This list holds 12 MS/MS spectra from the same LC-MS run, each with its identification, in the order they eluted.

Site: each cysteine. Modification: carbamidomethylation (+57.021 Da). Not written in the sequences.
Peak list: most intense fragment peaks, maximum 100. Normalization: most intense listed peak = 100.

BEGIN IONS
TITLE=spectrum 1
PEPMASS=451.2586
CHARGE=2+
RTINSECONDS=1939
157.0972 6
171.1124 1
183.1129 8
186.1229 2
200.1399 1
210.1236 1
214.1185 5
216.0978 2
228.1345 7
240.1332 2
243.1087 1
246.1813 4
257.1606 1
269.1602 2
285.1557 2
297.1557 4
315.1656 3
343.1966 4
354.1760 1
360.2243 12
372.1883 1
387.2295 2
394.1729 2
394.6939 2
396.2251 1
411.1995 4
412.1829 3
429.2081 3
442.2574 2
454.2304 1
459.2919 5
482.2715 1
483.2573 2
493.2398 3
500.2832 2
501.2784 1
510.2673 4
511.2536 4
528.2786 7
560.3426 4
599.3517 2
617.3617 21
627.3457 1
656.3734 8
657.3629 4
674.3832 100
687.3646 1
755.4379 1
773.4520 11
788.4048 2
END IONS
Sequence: GAVGGTVNVK (confidence 99%)
Monoisotopic mass: 900.5029 Da; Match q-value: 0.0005; Neutral mass: 900.503 Da; Peptide ends: one end was not made by the enzyme
Identified fragments:
m/z 246.1813: y(2)
m/z 360.2243: y(3)
m/z 459.2919: y(4)
m/z 560.3426: y(5)
m/z 617.3617: y(6)
m/z 674.3832: y(7)
m/z 773.4520: y(8)
m/z 387.2295: y(8)^2+
m/z 228.1345: b(3)
m/z 285.1557: b(4)
m/z 343.1966: y(3)-NH3
m/z 599.3517: y(6)-H2O
m/z 656.3734: y(7)-H2O
m/z 657.3629: y(7)-NH3
m/z 755.4379: y(8)-H2O
m/z 210.1236: b(3)-H2O
m/z 200.1399: a(3)
m/z 257.1606: a(4)
m/z 442.2574: parent-H2O^2+
m/z 157.0972: internal-VG
m/z 171.1124: internal-AV
m/z 186.1229: internal-VN-CO
m/z 214.1185: internal-VN
m/z 216.0978: internal-GGT
m/z 297.1557: internal-TVN-H2O
m/z 315.1656: internal-TVN
m/z 372.1883: internal-GTVN

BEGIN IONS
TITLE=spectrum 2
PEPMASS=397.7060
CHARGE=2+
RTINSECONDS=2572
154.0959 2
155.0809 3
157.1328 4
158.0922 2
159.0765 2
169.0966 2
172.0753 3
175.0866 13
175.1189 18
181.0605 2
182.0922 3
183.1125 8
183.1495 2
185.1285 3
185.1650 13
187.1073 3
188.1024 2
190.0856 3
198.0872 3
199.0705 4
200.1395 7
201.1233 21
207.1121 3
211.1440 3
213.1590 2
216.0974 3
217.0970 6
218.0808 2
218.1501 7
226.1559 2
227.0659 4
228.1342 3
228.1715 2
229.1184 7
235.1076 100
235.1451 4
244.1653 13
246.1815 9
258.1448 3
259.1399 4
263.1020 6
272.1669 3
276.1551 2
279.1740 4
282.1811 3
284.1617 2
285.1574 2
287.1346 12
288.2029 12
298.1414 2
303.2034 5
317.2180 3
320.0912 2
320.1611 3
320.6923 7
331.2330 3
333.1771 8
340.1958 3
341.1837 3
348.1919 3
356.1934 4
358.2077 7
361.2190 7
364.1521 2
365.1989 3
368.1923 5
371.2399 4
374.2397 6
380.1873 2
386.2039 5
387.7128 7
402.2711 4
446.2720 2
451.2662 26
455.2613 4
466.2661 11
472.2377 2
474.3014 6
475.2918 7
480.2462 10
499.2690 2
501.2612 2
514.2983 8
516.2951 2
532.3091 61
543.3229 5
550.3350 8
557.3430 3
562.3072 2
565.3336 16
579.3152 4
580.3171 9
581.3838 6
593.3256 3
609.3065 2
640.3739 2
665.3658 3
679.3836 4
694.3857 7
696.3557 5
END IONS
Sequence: DFGTGAVK (confidence 99%)
Monoisotopic mass: 793.3970 Da; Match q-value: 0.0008; Neutral mass: 793.397 Da; Peptide ends: one end was not made by the enzyme
Identified fragments:
m/z 246.1815: y(2)
m/z 317.2180: y(3)
m/z 374.2397: y(4)
m/z 475.2918: y(5)
m/z 532.3091: y(6)
m/z 679.3836: y(7)
m/z 340.1958: y(7)^2+
m/z 263.1020: b(2)
m/z 228.1715: y(2)-H2O
m/z 514.2983: y(6)-H2O
m/z 258.1448: y(6)-NH3^2+
m/z 235.1076: a(2)
m/z 198.0872: internal-GTG-H2O
m/z 216.0974: internal-GTG
m/z 228.1342: internal-GAV
m/z 287.1346: internal-GTGA

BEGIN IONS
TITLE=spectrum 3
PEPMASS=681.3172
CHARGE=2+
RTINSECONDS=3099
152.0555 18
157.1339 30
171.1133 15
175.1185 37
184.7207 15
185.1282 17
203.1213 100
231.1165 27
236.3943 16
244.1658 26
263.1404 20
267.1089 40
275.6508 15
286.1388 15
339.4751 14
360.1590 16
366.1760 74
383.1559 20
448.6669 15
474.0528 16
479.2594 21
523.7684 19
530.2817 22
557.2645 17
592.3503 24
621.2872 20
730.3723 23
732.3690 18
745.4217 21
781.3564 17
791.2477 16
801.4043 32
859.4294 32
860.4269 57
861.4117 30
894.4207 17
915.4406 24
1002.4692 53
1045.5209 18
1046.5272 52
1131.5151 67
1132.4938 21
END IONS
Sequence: MVESNAAEHFAR (confidence 99%)
Monoisotopic mass: 1360.6194 Da; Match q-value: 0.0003; Neutral mass: 1360.620 Da; Peptide ends: one end was not made by the enzyme
Identified fragments:
m/z 175.1185: y(1)
m/z 530.2817: y(4)
m/z 730.3723: y(6)
m/z 801.4043: y(7)
m/z 915.4406: y(8)
m/z 1002.4692: y(9)
m/z 1131.5151: y(10)
m/z 231.1165: b(2)
m/z 360.1590: b(3)
m/z 557.2645: y(10)-H2O^2+
m/z 203.1213: a(2)

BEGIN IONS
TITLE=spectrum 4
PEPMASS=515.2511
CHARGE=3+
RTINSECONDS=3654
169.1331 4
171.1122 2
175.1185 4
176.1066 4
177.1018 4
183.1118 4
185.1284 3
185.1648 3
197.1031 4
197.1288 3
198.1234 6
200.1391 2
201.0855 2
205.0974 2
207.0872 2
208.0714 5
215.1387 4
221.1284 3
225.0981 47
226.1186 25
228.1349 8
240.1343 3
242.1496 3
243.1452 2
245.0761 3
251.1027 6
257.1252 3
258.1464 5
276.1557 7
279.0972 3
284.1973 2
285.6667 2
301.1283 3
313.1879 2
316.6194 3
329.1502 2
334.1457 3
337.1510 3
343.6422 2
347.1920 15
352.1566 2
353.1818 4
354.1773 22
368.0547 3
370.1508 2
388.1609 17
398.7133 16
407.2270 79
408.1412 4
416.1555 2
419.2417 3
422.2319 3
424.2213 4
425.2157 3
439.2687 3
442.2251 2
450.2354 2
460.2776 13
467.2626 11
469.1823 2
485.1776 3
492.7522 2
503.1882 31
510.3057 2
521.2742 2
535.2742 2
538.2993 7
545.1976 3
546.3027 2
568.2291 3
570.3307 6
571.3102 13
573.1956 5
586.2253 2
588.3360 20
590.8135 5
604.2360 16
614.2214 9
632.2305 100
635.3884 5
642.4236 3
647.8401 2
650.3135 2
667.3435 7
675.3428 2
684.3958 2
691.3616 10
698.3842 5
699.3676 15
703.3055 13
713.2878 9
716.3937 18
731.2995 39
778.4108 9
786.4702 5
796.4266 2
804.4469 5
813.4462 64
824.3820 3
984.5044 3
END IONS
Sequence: SHYDEVPQQIAEK (confidence 99%)
Monoisotopic mass: 1542.7314 Da; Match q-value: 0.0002; Neutral mass: 1542.731 Da; Peptide ends: one end was not made by the enzyme
Identified fragments:
m/z 276.1557: y(2)
m/z 347.1920: y(3)
m/z 460.2776: y(4)
m/z 588.3360: y(5)
m/z 716.3937: y(6)
m/z 813.4462: y(7)
m/z 407.2270: y(7)^2+
m/z 225.0981: b(2)
m/z 388.1609: b(3)
m/z 503.1882: b(4)
m/z 632.2305: b(5)
m/z 316.6194: b(5)^2+
m/z 731.2995: b(6)
m/z 258.1464: y(2)-H2O
m/z 571.3102: y(5)-NH3
m/z 285.6667: y(5)-H2O^2+
m/z 698.3842: y(6)-H2O
m/z 699.3676: y(6)-NH3
m/z 796.4266: y(7)-NH3
m/z 398.7133: y(7)-NH3^2+
m/z 207.0872: b(2)-H2O
m/z 370.1508: b(3)-H2O
m/z 485.1776: b(4)-H2O
m/z 614.2214: b(5)-H2O
m/z 713.2878: b(6)-H2O
m/z 197.1031: a(2)
m/z 604.2360: a(5)
m/z 703.3055: a(6)
m/z 169.1331: internal-VP-CO
m/z 185.1284: internal-IA
m/z 197.1288: internal-VP
m/z 198.1234: internal-PQ-CO
m/z 201.0855: internal-AE
m/z 226.1186: internal-PQ
m/z 242.1496: internal-QI
m/z 245.0761: internal-DE
m/z 251.1027: internal-YD-CO
m/z 257.1252: internal-QQ
m/z 279.0972: internal-YD
m/z 301.1283: internal-HY
m/z 313.1879: internal-QIA
m/z 354.1773: internal-PQQ
m/z 408.1412: internal-YDE
m/z 416.1555: internal-HYD
m/z 467.2626: internal-PQQI
m/z 538.2993: internal-PQQIA
m/z 545.1976: internal-HYDE
m/z 667.3435: internal-PQQIAE

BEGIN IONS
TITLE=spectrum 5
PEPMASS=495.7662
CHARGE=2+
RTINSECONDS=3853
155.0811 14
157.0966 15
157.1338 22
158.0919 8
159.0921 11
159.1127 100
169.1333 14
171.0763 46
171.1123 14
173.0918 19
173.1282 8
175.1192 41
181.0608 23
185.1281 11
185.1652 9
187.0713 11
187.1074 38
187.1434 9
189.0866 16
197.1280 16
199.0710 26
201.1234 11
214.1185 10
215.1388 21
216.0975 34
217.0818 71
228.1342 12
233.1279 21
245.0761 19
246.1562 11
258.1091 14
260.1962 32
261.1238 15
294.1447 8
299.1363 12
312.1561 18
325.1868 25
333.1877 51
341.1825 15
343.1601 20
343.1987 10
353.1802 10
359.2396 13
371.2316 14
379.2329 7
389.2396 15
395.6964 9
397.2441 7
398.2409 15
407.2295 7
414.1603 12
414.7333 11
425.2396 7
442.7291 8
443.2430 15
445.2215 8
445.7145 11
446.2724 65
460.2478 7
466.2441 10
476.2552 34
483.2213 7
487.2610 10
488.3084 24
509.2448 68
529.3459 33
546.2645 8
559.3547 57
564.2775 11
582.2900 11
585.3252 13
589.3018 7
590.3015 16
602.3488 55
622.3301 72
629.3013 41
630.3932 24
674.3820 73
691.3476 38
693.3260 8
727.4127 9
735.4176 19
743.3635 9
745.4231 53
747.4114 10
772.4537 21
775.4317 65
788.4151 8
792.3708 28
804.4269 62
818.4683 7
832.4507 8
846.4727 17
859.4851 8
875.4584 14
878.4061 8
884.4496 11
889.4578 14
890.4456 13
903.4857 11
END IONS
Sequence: SGATDLISAR (confidence 99%)
Monoisotopic mass: 989.5142 Da; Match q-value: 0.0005; Neutral mass: 989.518 Da; Peptide ends: one end was not made by the enzyme
Identified fragments:
m/z 175.1192: y(1)
m/z 246.1562: y(2)
m/z 333.1877: y(3)
m/z 446.2724: y(4)
m/z 559.3547: y(5)
m/z 674.3820: y(6)
m/z 775.4317: y(7)
m/z 846.4727: y(8)
m/z 903.4857: y(9)
m/z 216.0975: b(3)
m/z 158.0919: y(1)-NH3
m/z 414.7333: y(8)-H2O^2+
m/z 443.2430: y(9)-H2O^2+
m/z 299.1363: b(4)-H2O
m/z 414.1603: b(5)-H2O

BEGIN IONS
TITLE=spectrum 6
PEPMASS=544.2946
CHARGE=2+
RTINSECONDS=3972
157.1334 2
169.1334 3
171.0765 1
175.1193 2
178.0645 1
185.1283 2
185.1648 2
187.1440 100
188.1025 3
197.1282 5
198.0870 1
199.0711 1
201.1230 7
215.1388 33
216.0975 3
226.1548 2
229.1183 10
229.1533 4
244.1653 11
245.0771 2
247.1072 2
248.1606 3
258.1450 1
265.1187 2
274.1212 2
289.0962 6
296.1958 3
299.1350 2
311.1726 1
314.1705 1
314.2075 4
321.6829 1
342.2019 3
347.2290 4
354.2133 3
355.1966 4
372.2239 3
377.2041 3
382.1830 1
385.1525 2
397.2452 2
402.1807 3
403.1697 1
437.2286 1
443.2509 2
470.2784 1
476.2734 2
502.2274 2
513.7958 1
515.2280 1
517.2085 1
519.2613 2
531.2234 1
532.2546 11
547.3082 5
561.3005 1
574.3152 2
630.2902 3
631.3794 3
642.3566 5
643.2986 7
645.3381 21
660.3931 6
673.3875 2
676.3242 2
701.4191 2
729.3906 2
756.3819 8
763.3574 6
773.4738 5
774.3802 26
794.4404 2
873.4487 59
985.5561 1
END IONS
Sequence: TIVEICQPK (confidence 99%)
Monoisotopic mass: 1086.5743 Da; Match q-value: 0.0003; Neutral mass: 1086.575 Da; Peptide ends: one end was not made by the enzyme
Identified fragments:
m/z 244.1653: y(2)
m/z 372.2239: y(3)
m/z 532.2546: y(4)
m/z 645.3381: y(5)
m/z 774.3802: y(6)
m/z 873.4487: y(7)
m/z 437.2286: y(7)^2+
m/z 215.1388: b(2)
m/z 314.2075: b(3)
m/z 443.2509: b(4)
m/z 226.1548: y(2)-H2O
m/z 354.2133: y(3)-H2O
m/z 355.1966: y(3)-NH3
m/z 515.2280: y(4)-NH3
m/z 197.1282: b(2)-H2O
m/z 296.1958: b(3)-H2O
m/z 187.1440: a(2)
m/z 201.1230: internal-VE-CO
m/z 229.1183: internal-VE
m/z 274.1212: internal-IC
m/z 289.0962: internal-CQ
m/z 342.2019: internal-IVE
m/z 402.1807: internal-ICQ
m/z 531.2234: internal-EICQ

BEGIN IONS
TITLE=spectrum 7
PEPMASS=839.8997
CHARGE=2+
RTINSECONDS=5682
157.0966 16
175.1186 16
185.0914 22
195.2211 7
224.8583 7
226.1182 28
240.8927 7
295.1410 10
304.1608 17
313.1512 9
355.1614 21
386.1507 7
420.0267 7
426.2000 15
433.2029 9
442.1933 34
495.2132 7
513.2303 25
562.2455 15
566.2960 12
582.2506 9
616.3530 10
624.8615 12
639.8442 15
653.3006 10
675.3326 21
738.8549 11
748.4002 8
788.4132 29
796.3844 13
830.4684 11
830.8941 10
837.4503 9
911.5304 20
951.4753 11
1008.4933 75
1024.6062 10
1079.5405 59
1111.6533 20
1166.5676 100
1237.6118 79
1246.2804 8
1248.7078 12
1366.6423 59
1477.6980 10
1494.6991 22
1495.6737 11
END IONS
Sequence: SPQEASAGYLLEEER (confidence 99%)
Monoisotopic mass: 1677.7846 Da; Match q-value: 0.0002; Neutral mass: 1677.785 Da; Peptide ends: one end was not made by the enzyme
Identified fragments:
m/z 175.1186: y(1)
m/z 304.1608: y(2)
m/z 433.2029: y(3)
m/z 562.2455: y(4)
m/z 675.3326: y(5)
m/z 788.4132: y(6)
m/z 951.4753: y(7)
m/z 1008.4933: y(8)
m/z 1079.5405: y(9)
m/z 1166.5676: y(10)
m/z 1237.6118: y(11)
m/z 1366.6423: y(12)
m/z 1494.6991: y(13)
m/z 796.3844: y(14)^2+
m/z 185.0914: b(2)
m/z 313.1512: b(3)
m/z 442.1933: b(4)
m/z 513.2303: b(5)
m/z 738.8549: y(13)-H2O^2+
m/z 295.1410: b(3)-H2O
m/z 495.2132: b(5)-H2O
m/z 582.2506: b(6)-H2O
m/z 157.0966: a(2)
m/z 830.8941: parent-H2O^2+
m/z 226.1182: internal-PQ
m/z 355.1614: internal-PQE
m/z 426.2000: internal-PQEA

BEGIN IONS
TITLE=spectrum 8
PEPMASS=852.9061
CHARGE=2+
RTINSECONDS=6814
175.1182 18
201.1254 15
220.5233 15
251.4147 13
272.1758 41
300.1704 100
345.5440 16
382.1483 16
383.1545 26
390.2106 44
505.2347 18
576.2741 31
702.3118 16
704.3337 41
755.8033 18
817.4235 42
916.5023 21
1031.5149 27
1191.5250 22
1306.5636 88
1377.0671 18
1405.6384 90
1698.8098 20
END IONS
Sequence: IWVDCDVIQADGGTR (confidence 99%)
Monoisotopic mass: 1703.7937 Da; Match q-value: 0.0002; Neutral mass: 1703.798 Da; Peptide ends: one end was not made by the enzyme
Identified fragments:
m/z 175.1182: y(1)
m/z 390.2106: y(4)
m/z 505.2347: y(5)
m/z 576.2741: y(6)
m/z 704.3337: y(7)
m/z 817.4235: y(8)
m/z 916.5023: y(9)
m/z 1031.5149: y(10)
m/z 1191.5250: y(11)
m/z 1306.5636: y(12)
m/z 1405.6384: y(13)
m/z 300.1704: b(2)
m/z 272.1758: a(2)

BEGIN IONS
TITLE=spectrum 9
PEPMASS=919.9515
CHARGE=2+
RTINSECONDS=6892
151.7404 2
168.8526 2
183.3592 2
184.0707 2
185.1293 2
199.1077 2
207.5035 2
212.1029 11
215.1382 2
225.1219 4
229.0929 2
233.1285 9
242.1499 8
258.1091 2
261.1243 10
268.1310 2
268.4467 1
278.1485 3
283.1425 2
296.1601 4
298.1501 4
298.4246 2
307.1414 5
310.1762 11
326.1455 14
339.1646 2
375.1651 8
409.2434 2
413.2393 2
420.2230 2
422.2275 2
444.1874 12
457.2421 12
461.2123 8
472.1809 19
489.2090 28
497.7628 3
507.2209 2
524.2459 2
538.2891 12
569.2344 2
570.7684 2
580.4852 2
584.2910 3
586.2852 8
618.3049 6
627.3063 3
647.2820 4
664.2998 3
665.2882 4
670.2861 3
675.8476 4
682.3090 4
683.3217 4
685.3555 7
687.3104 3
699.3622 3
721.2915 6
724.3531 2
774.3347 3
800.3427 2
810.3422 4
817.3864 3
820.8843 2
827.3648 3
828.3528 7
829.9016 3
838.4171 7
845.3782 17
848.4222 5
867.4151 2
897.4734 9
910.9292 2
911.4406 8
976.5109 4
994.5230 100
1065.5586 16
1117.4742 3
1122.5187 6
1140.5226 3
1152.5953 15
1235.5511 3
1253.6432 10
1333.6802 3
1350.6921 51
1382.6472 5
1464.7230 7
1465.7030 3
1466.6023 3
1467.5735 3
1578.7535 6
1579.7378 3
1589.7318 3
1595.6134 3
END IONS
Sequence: YPNNPTSAPPTLEFYK (confidence 99%)
Monoisotopic mass: 1837.8887 Da; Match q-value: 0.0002; Neutral mass: 1837.888 Da; Peptide ends: one end was not made by the enzyme
Identified fragments:
m/z 310.1762: y(2)
m/z 457.2421: y(3)
m/z 586.2852: y(4)
m/z 699.3622: y(5)
m/z 897.4734: y(7)
m/z 994.5230: y(8)
m/z 497.7628: y(8)^2+
m/z 1065.5586: y(9)
m/z 1152.5953: y(10)
m/z 1253.6432: y(11)
m/z 1350.6921: y(12)
m/z 675.8476: y(12)^2+
m/z 1464.7230: y(13)
m/z 1578.7535: y(14)
m/z 838.4171: y(15)^2+
m/z 261.1243: b(2)
m/z 375.1651: b(3)
m/z 489.2090: b(4)
m/z 687.3104: b(6)
m/z 774.3347: b(7)
m/z 845.3782: b(8)
m/z 1140.5226: b(11)
m/z 1382.6472: b(13)
m/z 976.5109: y(8)-H2O
m/z 1333.6802: y(12)-NH3
m/z 724.3531: y(13)-NH3^2+
m/z 829.9016: y(15)-NH3^2+
m/z 472.1809: b(4)-NH3
m/z 569.2344: b(5)-NH3
m/z 670.2861: b(6)-NH3
m/z 827.3648: b(8)-H2O
m/z 828.3528: b(8)-NH3
m/z 1122.5187: b(11)-H2O
m/z 233.1285: a(2)
m/z 461.2123: a(4)
m/z 817.3864: a(8)
m/z 910.9292: parent-H2O^2+
m/z 911.4406: parent-NH3^2+
m/z 199.1077: internal-PT
m/z 212.1029: internal-PN
m/z 215.1382: internal-TL
m/z 229.0929: internal-NN
m/z 278.1485: internal-PPT-H2O
m/z 296.1601: internal-PPT
m/z 326.1455: internal-PNN
m/z 409.2434: internal-PPTL
m/z 524.2459: internal-PNNPT
m/z 538.2891: internal-PPTLE
m/z 685.3555: internal-PPTLEF

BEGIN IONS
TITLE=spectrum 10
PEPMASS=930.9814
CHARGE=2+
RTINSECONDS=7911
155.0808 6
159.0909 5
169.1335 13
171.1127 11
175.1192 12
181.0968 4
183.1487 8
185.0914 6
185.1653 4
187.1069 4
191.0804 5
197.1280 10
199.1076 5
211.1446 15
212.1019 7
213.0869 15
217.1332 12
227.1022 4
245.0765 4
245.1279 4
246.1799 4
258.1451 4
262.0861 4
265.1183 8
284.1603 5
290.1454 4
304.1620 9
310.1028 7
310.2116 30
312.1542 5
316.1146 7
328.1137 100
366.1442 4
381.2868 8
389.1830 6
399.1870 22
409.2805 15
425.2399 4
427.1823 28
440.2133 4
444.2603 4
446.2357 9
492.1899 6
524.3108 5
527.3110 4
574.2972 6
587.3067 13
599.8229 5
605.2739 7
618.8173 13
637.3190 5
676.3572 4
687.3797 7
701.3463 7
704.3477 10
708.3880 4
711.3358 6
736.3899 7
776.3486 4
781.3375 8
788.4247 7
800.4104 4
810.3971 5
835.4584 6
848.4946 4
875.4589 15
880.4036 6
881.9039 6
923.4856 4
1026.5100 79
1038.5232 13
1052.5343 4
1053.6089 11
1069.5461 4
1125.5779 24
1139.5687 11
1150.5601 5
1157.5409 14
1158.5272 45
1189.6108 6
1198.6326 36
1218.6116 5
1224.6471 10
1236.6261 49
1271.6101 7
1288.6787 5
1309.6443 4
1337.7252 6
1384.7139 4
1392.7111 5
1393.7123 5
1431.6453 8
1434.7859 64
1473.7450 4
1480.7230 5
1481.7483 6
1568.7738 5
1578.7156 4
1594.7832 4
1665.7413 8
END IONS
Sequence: DPDVPLVVPEVNPEDVK (confidence 99%)
Monoisotopic mass: 1859.9517 Da; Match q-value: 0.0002; Neutral mass: 1859.948 Da; Peptide ends: one end was not made by the enzyme
Identified fragments:
m/z 246.1799: y(2)
m/z 587.3067: y(5)
m/z 701.3463: y(6)
m/z 800.4104: y(7)
m/z 1026.5100: y(9)
m/z 1125.5779: y(10)
m/z 1224.6471: y(11)
m/z 1337.7252: y(12)
m/z 1434.7859: y(13)
m/z 213.0869: b(2)
m/z 328.1137: b(3)
m/z 427.1823: b(4)
m/z 637.3190: b(6)
m/z 736.3899: b(7)
m/z 835.4584: b(8)
m/z 310.1028: b(3)-H2O
m/z 185.0914: a(2)
m/z 399.1870: a(4)
m/z 708.3880: a(7)
m/z 310.2116: internal-VPL
m/z 312.1542: internal-PDV
m/z 409.2805: internal-VPLV
m/z 425.2399: internal-DVPL
m/z 440.2133: internal-PEVN

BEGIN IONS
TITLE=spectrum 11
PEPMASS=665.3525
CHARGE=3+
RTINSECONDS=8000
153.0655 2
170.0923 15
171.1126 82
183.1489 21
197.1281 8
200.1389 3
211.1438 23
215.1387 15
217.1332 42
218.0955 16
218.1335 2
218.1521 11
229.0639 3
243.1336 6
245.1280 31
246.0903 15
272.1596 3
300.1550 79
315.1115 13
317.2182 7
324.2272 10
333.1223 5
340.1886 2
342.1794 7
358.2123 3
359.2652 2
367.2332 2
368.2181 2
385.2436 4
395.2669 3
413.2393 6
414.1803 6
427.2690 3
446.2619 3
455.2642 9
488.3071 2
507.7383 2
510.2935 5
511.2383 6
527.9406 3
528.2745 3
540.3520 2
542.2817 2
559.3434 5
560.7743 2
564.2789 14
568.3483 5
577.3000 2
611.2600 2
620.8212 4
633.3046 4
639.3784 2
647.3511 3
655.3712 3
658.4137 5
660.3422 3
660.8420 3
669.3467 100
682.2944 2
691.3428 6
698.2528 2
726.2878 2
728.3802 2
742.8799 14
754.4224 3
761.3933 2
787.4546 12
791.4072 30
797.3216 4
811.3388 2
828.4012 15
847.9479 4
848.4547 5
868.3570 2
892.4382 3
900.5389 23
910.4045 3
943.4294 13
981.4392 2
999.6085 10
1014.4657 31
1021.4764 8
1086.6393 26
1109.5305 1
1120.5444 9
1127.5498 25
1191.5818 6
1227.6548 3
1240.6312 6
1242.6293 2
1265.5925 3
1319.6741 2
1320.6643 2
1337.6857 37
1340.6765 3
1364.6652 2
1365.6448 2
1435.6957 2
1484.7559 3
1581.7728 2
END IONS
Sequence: GIEIPFPIIADHNMEVAK (confidence 99%)
Monoisotopic mass: 1993.0343 Da; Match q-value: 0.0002; Neutral mass: 1993.036 Da; Peptide ends: one end was not made by the enzyme
Identified fragments:
m/z 218.1521: y(2)
m/z 317.2182: y(3)
m/z 446.2619: y(4)
m/z 577.3000: y(5)
m/z 691.3428: y(6)
m/z 828.4012: y(7)
m/z 943.4294: y(8)
m/z 1014.4657: y(9)
m/z 507.7383: y(9)^2+
m/z 1127.5498: y(10)
m/z 564.2789: y(10)^2+
m/z 1240.6312: y(11)
m/z 620.8212: y(11)^2+
m/z 1337.6857: y(12)
m/z 669.3467: y(12)^2+
m/z 1484.7559: y(13)
m/z 742.8799: y(13)^2+
m/z 791.4072: y(14)^2+
m/z 847.9479: y(15)^2+
m/z 171.1126: b(2)
m/z 300.1550: b(3)
m/z 413.2393: b(4)
m/z 510.2935: b(5)
m/z 200.1389: y(2)-H2O
m/z 1109.5305: y(10)-H2O
m/z 1319.6741: y(12)-H2O
m/z 1320.6643: y(12)-NH3
m/z 660.3422: y(12)-H2O^2+
m/z 272.1596: a(3)
m/z 385.2436: a(4)
m/z 183.1489: internal-IP-CO
m/z 211.1438: internal-IP
m/z 215.1387: internal-IE-CO
m/z 217.1332: internal-PF-CO
m/z 218.0955: internal-NM-CO
m/z 243.1336: internal-IE
m/z 245.1280: internal-PF
m/z 246.0903: internal-NM
m/z 324.2272: internal-PII
m/z 340.1886: internal-EIP
m/z 342.1794: internal-PFP
m/z 358.2123: internal-IPF
m/z 395.2669: internal-PIIA
m/z 455.2642: internal-IPFP
m/z 568.3483: internal-PFPII
m/z 647.3511: internal-PIIADH
m/z 660.8420: y(12)-H2O^2+ isotope
m/z 848.4547: y(15)^2+ isotope

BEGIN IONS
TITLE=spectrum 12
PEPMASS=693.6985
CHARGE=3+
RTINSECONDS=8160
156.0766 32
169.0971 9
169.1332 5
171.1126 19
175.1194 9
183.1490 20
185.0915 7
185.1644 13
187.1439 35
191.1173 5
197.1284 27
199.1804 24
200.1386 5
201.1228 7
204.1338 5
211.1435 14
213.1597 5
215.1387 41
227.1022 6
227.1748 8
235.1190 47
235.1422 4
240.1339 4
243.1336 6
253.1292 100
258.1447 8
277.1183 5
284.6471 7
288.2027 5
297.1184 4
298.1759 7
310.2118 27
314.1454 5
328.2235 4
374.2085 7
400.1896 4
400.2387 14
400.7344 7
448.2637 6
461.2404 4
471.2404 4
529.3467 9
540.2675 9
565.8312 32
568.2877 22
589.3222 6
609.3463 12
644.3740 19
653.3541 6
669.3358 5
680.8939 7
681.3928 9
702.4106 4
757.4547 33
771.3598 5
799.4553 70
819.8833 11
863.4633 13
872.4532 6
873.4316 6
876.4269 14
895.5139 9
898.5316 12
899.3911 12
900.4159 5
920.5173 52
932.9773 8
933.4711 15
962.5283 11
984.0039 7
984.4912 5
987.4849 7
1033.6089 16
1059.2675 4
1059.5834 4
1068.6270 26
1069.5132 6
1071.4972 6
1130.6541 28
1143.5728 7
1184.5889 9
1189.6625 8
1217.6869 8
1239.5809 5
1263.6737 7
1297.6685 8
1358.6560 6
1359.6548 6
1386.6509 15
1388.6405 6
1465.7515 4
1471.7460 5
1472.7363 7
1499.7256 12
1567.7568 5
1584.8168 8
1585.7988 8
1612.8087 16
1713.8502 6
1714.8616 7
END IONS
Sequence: ITLISDRPYFGFTPAFPH (confidence 90%)
Monoisotopic mass: 2078.0625 Da; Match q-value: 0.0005; Neutral mass: 2078.074 Da; Peptide ends: one end was not made by the enzyme
Identified fragments:
m/z 156.0766: y(1)
m/z 253.1292: y(2)
m/z 471.2404: y(4)
m/z 568.2877: y(5)
m/z 284.6471: y(5)^2+
m/z 669.3358: y(6)
m/z 873.4316: y(8)
m/z 819.8833: y(14)^2+
m/z 876.4269: y(15)^2+
m/z 932.9773: y(16)^2+
m/z 215.1387: b(2)
m/z 328.2235: b(3)
m/z 400.2387: b(7)^2+
m/z 1059.5834: b(9)
m/z 1263.6737: b(11)
m/z 235.1190: y(2)-H2O
m/z 197.1284: b(2)-H2O
m/z 310.2118: b(3)-H2O
m/z 187.1439: a(2)
m/z 933.4711: y(16)^2+ isotope

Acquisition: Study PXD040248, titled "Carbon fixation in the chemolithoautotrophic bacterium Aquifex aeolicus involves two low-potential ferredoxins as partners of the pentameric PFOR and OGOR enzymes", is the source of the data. The sample originates from Aquifex aeolicus. Digestion enzyme: trypsin. Spectra were acquired by HCD fragmentation; the instrument was Q Exactive.